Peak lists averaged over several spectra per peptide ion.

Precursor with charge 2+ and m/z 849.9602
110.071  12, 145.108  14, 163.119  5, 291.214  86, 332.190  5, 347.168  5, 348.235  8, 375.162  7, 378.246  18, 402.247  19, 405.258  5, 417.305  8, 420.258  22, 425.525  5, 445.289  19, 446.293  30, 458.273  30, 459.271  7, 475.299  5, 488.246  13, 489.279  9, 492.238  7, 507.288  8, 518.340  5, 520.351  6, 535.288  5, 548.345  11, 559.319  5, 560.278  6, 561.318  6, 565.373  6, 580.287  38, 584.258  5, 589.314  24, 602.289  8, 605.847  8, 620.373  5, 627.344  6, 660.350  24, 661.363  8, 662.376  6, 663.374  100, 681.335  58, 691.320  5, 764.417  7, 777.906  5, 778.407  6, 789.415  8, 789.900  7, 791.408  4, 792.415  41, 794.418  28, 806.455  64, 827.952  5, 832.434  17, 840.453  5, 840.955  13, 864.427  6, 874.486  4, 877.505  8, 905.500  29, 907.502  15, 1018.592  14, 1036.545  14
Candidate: [+144.1021]-K[+144.1021]MDEIITC[+57.0215]EK[+144.1021]
Confidence in the match: 99%
Not ruled out: -
Modified residues: an iTRAQ 4-plex tag on the N-terminus, an iTRAQ 4-plex tag on K1, carbamidomethylation on C8 and an iTRAQ 4-plex tag on K10
Calculated mass: 1697.9057 Da
Explained intensity: 55%
Stretches of unproven order: none
Ions assigned:
ion	m/z
whole tag	145.11
y1+	291.21
y2-H2O+	402.25
b1+	417.31
y2+	420.26
internal-IITC[+57.0215]	488.25
a2+	520.35
b2+	548.35
y3+	580.29
b3+	663.37
y4+	681.34
a4+	764.42
b4+	792.42
y5+	794.42
prec-H2O++	840.96
a5+	877.51
b5+	905.50
y6+	907.50
b6+	1018.59
y7+	1036.55

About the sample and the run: Derived from Plasmodium falciparum. Fragmentation used: HCD.